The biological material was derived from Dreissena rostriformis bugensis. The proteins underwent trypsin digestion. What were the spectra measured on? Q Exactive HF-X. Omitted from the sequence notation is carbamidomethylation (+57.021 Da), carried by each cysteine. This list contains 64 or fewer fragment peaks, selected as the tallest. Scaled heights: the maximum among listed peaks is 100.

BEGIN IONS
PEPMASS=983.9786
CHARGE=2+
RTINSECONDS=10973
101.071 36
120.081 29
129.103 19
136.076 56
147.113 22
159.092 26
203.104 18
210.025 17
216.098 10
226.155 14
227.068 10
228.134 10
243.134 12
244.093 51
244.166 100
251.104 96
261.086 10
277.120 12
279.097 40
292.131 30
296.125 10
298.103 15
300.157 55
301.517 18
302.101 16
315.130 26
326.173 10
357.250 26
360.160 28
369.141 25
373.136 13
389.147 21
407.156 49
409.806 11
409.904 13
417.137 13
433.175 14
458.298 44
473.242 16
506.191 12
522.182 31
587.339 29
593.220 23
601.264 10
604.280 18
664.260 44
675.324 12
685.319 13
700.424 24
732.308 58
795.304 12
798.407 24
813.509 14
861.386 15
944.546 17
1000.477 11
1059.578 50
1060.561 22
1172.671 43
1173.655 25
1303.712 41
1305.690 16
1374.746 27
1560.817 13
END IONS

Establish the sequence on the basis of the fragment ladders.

The precursor is at m/z 983.9786, its charge is 2+, and its neutral mass is 1965.943 Da.

y series from the C-terminal end, starting value H2O + H+ (19.018):
y1 147.113: +128.095 = K
y2 244.166: +97.053 = P
y3 357.250: +113.084 = L/I
y4 458.298: +101.048 = T
y5 587.339: +129.041 = E
y6 700.424: +113.085 = L/I
y7 813.509: +113.085 = L/I
y8 944.546: +131.037 = M
y9 1059.578: +115.032 = D
y10 1172.671: +113.093 = L/I
y11 1303.712: +131.041 = M
y12 1374.746: +71.034 = A
y? 1560.817: +186.071 = a gap, perhaps W, or A + D, or E + G
From: last y ion; to: whole peptide (MH+); difference: 406.13 = an unassigned stretch

b ladder as read from the N-terminus, with a proton (1.007) as the base:
b2 279.097: +278.090 = a gap, perhaps D + Y, or F + M, or M + M(+15.99)
b3 407.156: +128.059 = Q
b4 522.182: +115.026 = D
b5 593.220: +71.038 = A
b6 664.260: +71.040 = A
b7 795.304: +131.044 = M

From these steps alone: [gap 278.090]QDAAMLDMLLETLPK. Any L could be I.

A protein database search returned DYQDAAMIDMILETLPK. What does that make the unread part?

278.090 Da is DY, whose residues add up to 278.090.
The peptide's calculated mass is 1965.943 Da.

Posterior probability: 99%
Fragment assignments: 147.113 y1, 244.166 y2, 357.250 y3, 458.298 y4, 587.339 y5, 700.424 y6, 813.509 y7, 944.546 y8, 1059.578 y9, 1172.671 y10, 1303.712 y11, 1374.746 y12, 1560.817 y14, 279.097 b2, 407.156 b3, 522.182 b4, 593.220 b5, 664.260 b6, 795.304 b7, 129.103 y1-H2O, 226.155 y2-H2O, 261.086 b2-H2O, 389.147 b3-H2O, 251.104 a2, 216.098 QD-CO internal, 243.134 LE internal, 244.093 QD internal, 292.131 YQ internal, 315.130 QDA internal, 360.160 MID internal, 473.242 IDMI internal, 101.071 imm Q, 136.076 imm Y